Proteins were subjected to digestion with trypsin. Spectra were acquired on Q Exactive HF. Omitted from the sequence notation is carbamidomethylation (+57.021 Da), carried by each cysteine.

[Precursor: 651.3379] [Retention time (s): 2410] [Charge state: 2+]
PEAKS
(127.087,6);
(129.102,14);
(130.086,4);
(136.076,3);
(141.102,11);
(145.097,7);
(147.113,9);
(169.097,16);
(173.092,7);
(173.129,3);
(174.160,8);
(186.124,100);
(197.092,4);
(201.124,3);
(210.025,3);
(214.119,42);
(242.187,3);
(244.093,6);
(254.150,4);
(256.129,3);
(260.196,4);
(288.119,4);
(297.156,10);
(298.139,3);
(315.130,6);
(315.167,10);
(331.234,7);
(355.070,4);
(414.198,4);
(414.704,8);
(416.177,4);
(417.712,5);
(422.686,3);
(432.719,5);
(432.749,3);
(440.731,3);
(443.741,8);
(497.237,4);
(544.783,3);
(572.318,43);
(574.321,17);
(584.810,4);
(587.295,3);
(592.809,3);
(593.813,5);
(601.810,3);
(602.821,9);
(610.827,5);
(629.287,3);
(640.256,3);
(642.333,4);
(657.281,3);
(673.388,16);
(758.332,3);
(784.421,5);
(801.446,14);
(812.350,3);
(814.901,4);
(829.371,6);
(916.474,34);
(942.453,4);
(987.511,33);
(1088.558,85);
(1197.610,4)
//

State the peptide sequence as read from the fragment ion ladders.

The neutral mass is 1300.661 Da for the 2+ precursor at m/z 651.3379.

Starting from water plus a proton (19.018), the y series reads from the C-terminus:
y1 147.113: +128.095 = K
y2 260.196: +113.083 = L/I
y3 331.234: +71.038 = A
y5 574.321: +243.087 = perhaps D + Q, or E + N, or G + W (order unknown)
y6 673.388: +99.067 = V
y7 801.446: +128.058 = Q
y8 916.474: +115.028 = D
y9 987.511: +71.037 = A
y10 1088.558: +101.047 = T
Last y ion to whole peptide (MH+): 213.11 = perhaps G + R, or N + V (order unknown)

With a proton (1.007) as the starting point, the b ladder from the N-terminus reads:
b2 214.119: +213.112 = perhaps G + R, or N + V (order unknown)
b3 315.167: +101.048 = T
b? 629.287: +314.120 = perhaps Q + W (order unknown)

Sequence with mass gaps: [213.112]TADQV[243.087]ALK. L is written for L/I.

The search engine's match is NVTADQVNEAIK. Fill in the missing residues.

The gap of 213.112 is NV, calculated 213.111.
The gap of 243.087 is NE, calculated 243.086.
Peptide mass: 1300.662 Da (calculated).

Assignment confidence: very strong
Fragment annotation:
129.102  y1-H2O
130.086  y1-NH3
145.097  int(TA-CO)
147.113  y1
173.092  int(TA)
173.129  int(VT-CO)
186.124  a2
197.092  b2-NH3
201.124  int(VT)
214.119  b2
242.187  y2-H2O
244.093  int(DQ)
260.196  y2
288.119  int(TAD)
297.156  b3-H2O
298.139  b3-NH3
315.130  int(ADQ)
315.167  b3
331.234  y3
414.198  int(ADQV)
416.177  int(TADQ)
544.783  y10++
574.321  y5
629.287  b6
642.333  precursor-H2O++
673.388  y6
784.421  y7-NH3
801.446  y7
916.474  y8
987.511  y9
1088.558  y10